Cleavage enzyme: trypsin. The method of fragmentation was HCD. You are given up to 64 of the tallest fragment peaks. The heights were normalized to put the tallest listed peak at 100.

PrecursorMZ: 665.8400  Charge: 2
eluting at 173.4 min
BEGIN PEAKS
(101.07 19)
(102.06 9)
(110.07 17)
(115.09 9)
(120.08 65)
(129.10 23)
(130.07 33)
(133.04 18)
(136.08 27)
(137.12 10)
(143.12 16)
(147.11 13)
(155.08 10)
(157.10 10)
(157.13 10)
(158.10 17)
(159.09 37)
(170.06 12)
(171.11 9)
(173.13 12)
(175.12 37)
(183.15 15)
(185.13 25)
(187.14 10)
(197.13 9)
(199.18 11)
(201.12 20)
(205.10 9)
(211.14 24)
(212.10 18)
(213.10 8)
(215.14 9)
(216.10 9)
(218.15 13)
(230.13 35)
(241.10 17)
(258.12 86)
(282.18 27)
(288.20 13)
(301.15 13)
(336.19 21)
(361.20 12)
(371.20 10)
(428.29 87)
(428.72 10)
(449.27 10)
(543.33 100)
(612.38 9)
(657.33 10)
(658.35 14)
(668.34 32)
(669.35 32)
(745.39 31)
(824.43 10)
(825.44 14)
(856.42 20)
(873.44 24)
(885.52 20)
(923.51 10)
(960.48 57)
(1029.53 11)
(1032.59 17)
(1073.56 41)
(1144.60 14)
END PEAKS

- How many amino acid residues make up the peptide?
  Number of residues: 12.

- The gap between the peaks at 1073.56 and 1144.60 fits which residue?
  The spacing of 71.04 matches alanine (A), whose residue mass is 71.04.

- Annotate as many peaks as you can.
  175.12 (y1) | 288.20 (y2) | 543.33 (y5) | 658.35 (y6) | 745.39 (y7) | 873.44 (y8) | 960.48 (y9) | 1073.56 (y10) | 1144.60 (y11) | 258.12 (b2) | 856.42 (y8-NH3) | 230.13 (a2) | 657.33 (precursor-NH3^2) | 101.07 (Q immonium) | 159.09 (W immonium)

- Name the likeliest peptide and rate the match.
  WALSQSN(+0.98)PSALR (confidence 99%)

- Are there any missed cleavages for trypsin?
  None.

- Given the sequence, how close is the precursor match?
  The m/z should be 665.8411 in theory, so the error is -1.7 ppm.

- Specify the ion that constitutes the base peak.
  m/z 543.33 is labelled y5, which refers to the last 5 residues (PSALR), charge 1+.